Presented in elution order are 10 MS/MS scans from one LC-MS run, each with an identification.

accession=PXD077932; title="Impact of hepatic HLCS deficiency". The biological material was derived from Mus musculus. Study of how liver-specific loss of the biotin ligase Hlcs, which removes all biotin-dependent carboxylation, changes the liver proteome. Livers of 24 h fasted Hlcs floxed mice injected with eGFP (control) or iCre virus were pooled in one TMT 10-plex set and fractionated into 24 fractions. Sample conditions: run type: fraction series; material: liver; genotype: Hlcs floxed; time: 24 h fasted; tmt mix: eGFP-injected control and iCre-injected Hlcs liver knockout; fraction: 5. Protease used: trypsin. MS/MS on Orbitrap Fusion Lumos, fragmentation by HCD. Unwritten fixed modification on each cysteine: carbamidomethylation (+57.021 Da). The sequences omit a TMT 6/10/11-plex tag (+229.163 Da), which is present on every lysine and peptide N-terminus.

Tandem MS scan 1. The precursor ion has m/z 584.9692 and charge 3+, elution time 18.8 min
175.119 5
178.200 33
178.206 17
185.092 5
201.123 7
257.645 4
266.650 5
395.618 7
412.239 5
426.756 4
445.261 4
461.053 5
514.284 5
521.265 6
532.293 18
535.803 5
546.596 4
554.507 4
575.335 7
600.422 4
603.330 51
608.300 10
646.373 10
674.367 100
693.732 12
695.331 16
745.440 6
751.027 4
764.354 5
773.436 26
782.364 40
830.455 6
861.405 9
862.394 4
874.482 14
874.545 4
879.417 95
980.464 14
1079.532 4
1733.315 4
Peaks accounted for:
- 175.119: y1
- 185.092: int. PS
- 201.123: int. VT
- 445.261: b2
- 514.284: b3-H2O
- 521.265: y5
- 532.293: b3
- 575.335: a4
- 603.330: b4
- 608.300: y6
- 646.373: a5
- 674.367: b5
- 695.331: y7
- 745.440: a6
- 764.354: y8-H2O
- 773.436: b6
- 782.364: y8
- 861.405: y9-H2O
- 862.394: y9-NH3
- 874.482: b7
- 879.417: y9
- 980.464: y10
- 1079.532: y11
Plausible peptides:
1. SQSAAVTPSSSTSSAR | 99%
Modified residues: only the fixed ones; Order not shown by the fragments: S1-Q2, T12-A15

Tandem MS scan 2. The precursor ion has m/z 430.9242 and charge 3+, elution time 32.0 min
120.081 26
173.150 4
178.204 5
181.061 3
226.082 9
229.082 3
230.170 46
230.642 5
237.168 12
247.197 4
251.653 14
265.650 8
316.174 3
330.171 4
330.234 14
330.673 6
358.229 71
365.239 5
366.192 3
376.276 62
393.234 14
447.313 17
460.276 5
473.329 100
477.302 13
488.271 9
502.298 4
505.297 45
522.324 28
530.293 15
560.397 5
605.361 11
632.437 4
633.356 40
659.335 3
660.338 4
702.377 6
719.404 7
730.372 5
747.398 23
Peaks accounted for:
- 120.081: F immonium
- 230.170: intact tag
- 237.168: y2++
- 330.234: a1
- 358.229: b1
- 376.276: y1
- 473.329: y2
- 477.302: a2
- 488.271: b2-NH3
- 505.297: b2
- 605.361: a3
- 633.356: b3
- 719.404: a4
- 730.372: b4-NH3
- 747.398: b4
Plausible peptides:
1. QFQNAPK | 99%
Modified residues: only the fixed ones; Order not shown by the fragments: none

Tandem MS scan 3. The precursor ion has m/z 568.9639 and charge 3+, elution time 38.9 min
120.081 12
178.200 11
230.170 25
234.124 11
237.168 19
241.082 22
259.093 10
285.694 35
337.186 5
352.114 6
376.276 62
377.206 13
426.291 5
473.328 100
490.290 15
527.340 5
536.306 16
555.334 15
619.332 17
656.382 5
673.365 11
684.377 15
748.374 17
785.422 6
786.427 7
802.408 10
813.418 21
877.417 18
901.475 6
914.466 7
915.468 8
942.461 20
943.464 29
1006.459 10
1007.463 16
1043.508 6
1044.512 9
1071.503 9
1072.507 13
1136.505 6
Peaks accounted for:
- 230.170: intact tag
- 237.168: y2++
- 241.082: int. EE-H2O
- 259.093: int. EE
- 285.694: y3++
- 376.276: y1
- 377.206: b1
- 426.291: b2-CH4SO
- 473.328: y2
- 490.290: b2
- 555.334: b3-CH4SO
- 619.332: b3
- 684.377: b4-CH4SO
- 748.374: b4
- 813.418: b5-CH4SO
- 877.417: b5
- 942.461: b6-CH4SO
- 1006.459: b6
- 1071.503: b7-CH4SO
Plausible peptides:
1. M[+15.9949]LEEEEEPPK | 99%
Modified residues: oxidation on M1; Order not shown by the fragments: none

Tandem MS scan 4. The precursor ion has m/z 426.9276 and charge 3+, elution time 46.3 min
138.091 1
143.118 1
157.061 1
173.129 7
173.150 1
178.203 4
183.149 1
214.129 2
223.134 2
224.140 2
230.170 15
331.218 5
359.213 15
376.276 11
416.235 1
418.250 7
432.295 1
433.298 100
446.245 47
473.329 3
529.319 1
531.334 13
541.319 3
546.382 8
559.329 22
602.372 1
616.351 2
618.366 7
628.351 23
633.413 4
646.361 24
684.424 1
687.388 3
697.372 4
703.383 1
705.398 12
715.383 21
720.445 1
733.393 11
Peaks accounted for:
- 230.170: intact tag
- 331.218: a1
- 359.213: b1
- 376.276: y1
- 418.250: a2
- 433.298: y2
- 446.245: b2
- 531.334: a3
- 541.319: b3-H2O
- 546.382: y3
- 559.329: b3
- 618.366: a4
- 628.351: b4-H2O
- 633.413: y4
- 646.361: b4
- 705.398: a5
- 715.383: b5-H2O
- 720.445: y5
- 733.393: b5
Plausible peptides:
1. ESLSSIGK | 99%
Modified residues: only the fixed ones; Order not shown by the fragments: none

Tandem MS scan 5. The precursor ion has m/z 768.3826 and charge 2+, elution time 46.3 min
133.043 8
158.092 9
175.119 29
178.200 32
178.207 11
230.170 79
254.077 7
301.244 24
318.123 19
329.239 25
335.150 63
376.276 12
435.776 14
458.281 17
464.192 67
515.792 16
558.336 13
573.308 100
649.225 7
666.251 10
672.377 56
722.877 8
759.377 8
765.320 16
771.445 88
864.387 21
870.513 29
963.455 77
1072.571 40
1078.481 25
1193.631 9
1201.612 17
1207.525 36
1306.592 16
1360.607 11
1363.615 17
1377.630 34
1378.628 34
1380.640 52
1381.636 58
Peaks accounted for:
- 133.043: C(cam) immonium
- 158.092: y1-NH3
- 175.119: y1
- 230.170: intact tag
- 301.244: a1
- 318.123: y2-NH3
- 329.239: b1
- 335.150: y2
- 458.281: b2
- 464.192: y3
- 573.308: b3
- 649.225: y5-NH3
- 666.251: y5
- 672.377: b4
- 759.377: prec-H2O++
- 765.320: y6
- 771.445: b5
- 864.387: y7
- 870.513: b6
- 963.455: y8
- 1072.571: b8
- 1078.481: y9
- 1201.612: b9
- 1207.525: y10
Plausible peptides:
1. VEDVVVSDECR | 99%
Modified residues: only the fixed ones; Order not shown by the fragments: S7-D8

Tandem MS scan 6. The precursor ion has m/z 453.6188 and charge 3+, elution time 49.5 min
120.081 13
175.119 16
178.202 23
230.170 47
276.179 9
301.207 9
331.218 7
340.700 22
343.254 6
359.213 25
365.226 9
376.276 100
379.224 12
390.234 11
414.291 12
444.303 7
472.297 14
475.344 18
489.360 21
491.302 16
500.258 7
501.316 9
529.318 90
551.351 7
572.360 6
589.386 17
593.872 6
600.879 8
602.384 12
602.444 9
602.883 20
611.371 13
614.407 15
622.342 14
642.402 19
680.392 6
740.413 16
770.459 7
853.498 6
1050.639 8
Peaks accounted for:
- 230.170: intact tag
- 331.218: a1
- 359.213: b1
- 376.276: y1
- 444.303: a2
- 472.297: b2
- 475.344: y2
- 529.318: b3
- 572.360: y3-NH3
- 589.386: y3
- 614.407: a4
- 642.402: b4
- 770.459: b5
Plausible peptides:
1. EIGIQNVK | 99%
Modified residues: only the fixed ones; Order not shown by the fragments: none

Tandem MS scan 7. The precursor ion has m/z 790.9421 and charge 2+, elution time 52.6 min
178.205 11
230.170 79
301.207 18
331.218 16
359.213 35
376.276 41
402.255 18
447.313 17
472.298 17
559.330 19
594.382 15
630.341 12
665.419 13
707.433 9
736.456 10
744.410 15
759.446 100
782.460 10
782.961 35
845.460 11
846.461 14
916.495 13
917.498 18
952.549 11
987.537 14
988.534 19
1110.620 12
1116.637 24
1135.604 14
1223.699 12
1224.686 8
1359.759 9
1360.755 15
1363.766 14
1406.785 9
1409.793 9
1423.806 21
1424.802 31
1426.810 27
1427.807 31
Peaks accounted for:
- 230.170: intact tag
- 301.207: b1
- 376.276: y1
- 402.255: b2
- 707.433: y4
Plausible peptides:
1. ATPEM[+15.9949]VSMLK | 90%
Modified residues: oxidation on M5; Order not shown by the fragments: P3-V6, S7-L9
Probable co-eluting peptide: ELSANTAAFAK/2 at m/z 790.96, with y2 447.313, b2 472.298, b3 559.330, y3 594.382, y4 665.419, y5 736.456, b5 744.410, b6 845.460, b7 916.495, b8 987.537

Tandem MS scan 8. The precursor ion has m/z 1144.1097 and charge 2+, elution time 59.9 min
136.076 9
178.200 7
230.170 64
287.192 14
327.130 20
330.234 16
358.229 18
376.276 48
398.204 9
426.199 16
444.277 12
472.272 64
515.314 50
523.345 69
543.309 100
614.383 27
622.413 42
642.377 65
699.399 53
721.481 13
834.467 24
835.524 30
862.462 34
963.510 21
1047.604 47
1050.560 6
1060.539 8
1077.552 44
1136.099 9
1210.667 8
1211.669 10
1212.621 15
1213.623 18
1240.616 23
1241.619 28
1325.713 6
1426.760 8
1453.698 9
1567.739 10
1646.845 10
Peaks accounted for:
- 136.076: Y immonium
- 230.170: intact tag
- 287.192: b1
- 327.130: int. PDN
- 330.234: a2
- 358.229: b2
- 376.276: y1
- 426.199: int. PDNV
- 444.277: a3
- 472.272: b3
- 515.314: a4
- 523.345: y2
- 543.309: b4
- 614.383: a5
- 622.413: y3
- 642.377: b5
- 699.399: b6
- 721.481: y4
- 834.467: a7
- 835.524: y5
- 862.462: b7
- 963.510: b8
- 1047.604: y7
- 1077.552: b9
- 1210.667: y8
- 1211.669: y8 iso1
- 1212.621: a10
- 1213.623: a10 iso1
- 1240.616: b10
- 1241.619: b10 iso1
Plausible peptides:
1. GANAVGYTNYPDNVVFK | 99%
Modified residues: only the fixed ones; Order not shown by the fragments: P11-D12

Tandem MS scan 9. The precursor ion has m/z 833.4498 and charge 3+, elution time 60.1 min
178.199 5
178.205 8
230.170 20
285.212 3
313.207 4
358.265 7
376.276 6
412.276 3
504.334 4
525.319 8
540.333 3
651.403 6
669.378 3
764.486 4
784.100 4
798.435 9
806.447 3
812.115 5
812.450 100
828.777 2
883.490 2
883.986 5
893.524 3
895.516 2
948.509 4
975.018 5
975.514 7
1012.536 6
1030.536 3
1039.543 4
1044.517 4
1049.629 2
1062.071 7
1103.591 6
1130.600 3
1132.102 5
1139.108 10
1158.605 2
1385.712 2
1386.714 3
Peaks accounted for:
- 230.170: intact tag
- 358.265: y1-H2O
- 376.276: y1
- 412.276: b2-CH4SO
- 504.334: y2
- 525.319: y6++
- 540.333: b3-CH4SO
- 651.403: y3
- 669.378: b4-CH4SO
- 764.486: y4
- 812.115: prec-CH4SO+++
- 883.490: y14++
- 893.524: y5
- 1044.517: b9-CH4SO
- 1049.629: y6
- 1385.712: b12-CH4SO
- 1386.714: b12-CH4SO iso1
Plausible peptides:
1. M[+15.9949]VQESSSGGLLDRELFQK | 90%
Modified residues: oxidation on M1; Order not shown by the fragments: M1-E4, S5-D12

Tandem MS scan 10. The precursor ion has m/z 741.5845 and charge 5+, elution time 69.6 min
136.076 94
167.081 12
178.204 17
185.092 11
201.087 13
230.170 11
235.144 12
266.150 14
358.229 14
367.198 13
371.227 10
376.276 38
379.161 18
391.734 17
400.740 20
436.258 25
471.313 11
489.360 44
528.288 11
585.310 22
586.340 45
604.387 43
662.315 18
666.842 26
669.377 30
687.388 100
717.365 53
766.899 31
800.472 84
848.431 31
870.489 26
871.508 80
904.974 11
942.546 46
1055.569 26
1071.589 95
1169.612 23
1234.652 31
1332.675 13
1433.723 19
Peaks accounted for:
- 136.076: Y immonium
- 167.081: int. PS-H2O
- 185.092: int. PS
- 201.087: int. AE
- 230.170: intact tag
- 358.229: b1
- 371.227: y4++
- 376.276: y1
- 379.161: int. TNY
- 471.313: b2
- 489.360: y2
- 528.288: y7++
- 585.310: y8++
- 586.340: b3
- 604.387: y3
- 662.315: int. PSVTNY
- 666.842: y9++
- 669.377: b4-H2O
- 687.388: b4
- 717.365: y10++
- 766.899: y11++
- 800.472: b5
- 848.431: y12++
- 870.489: y5
- 871.508: b6
- 904.974: y13++
- 942.546: b7
- 1055.569: y7
- 1071.589: b8
- 1169.612: y8
- 1234.652: b9
- 1332.675: y9
- 1433.723: y10
Plausible peptides:
1. QIDTLAAEYPSVTNYLYVTYNGQEHDIK | 99%
Modified residues: only the fixed ones; Order not shown by the fragments: P10-Y15, G22-Q23